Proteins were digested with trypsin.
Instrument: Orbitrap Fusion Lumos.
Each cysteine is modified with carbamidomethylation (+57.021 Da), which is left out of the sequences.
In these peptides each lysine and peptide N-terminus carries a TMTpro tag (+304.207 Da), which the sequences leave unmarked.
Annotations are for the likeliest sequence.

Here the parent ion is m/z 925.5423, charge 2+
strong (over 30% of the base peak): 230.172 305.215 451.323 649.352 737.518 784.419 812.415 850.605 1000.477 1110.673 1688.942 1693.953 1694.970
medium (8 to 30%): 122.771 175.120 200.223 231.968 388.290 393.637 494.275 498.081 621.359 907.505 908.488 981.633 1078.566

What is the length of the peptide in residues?
The peptide is 7 residues long.

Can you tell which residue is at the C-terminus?
It is lysine (K).

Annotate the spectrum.
305.215 [tag ion], 451.323 [y1], 737.518 [b1], 850.605 [b2], 981.633 [b3], 1000.477 [y5], 1110.673 [b4]

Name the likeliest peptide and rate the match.
KLMEECK, highly likely, 95%

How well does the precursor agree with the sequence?
Theoretical m/z 925.5384; mass error +4.2 ppm.

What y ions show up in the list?
y1 and y5.

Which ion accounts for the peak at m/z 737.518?
The peak at m/z 737.518 is assigned to b1, which represents the first residue (K), charge 1+.